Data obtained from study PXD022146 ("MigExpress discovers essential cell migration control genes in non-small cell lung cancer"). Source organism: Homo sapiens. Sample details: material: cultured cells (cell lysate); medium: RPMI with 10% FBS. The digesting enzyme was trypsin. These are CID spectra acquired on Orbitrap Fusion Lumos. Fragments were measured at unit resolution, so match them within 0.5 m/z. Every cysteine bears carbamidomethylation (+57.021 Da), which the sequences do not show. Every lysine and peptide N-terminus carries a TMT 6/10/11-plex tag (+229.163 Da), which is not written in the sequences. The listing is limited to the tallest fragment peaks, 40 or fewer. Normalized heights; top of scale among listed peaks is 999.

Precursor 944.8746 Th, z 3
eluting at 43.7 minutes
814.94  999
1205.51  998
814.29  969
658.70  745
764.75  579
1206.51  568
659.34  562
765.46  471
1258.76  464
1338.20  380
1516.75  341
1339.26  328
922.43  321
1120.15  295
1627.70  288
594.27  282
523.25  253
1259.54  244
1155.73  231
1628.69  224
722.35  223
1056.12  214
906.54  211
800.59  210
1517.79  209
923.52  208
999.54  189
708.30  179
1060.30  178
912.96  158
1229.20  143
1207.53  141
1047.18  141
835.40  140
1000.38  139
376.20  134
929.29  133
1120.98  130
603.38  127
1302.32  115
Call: SPSSFNRPVDVLVPSVSLQAFK
Reliability: very strong
Modified residues: only the fixed ones; Intensity explained: 68%; Cleavages seen: 12 of 21; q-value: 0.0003; Measured neutral mass: 2831.602 Da
Annotated peaks:
- 814.94: b13^2
- 1205.51: y9
- 658.70: b10^2
- 764.75: b12^2
- 1206.51: y9 isotope
- 1258.76: y21^2
- 1516.75: y12
- 922.43: y6
- 1120.15: b19^2
- 1627.70: b13
- 594.27: y3
- 523.25: y2
- 1155.73: b20^2
- 1628.69: b13 isotope
- 722.35: y4
- 1056.12: b18^2
- 906.54: b15^2
- 1517.79: y12 isotope
- 923.52: y6 isotope
- 999.54: b17^2
- 708.30: b11^2
- 1229.20: b21^2
- 1047.18: b18-H2O^2
- 835.40: y5
- 376.20: y1
- 603.38: y9^2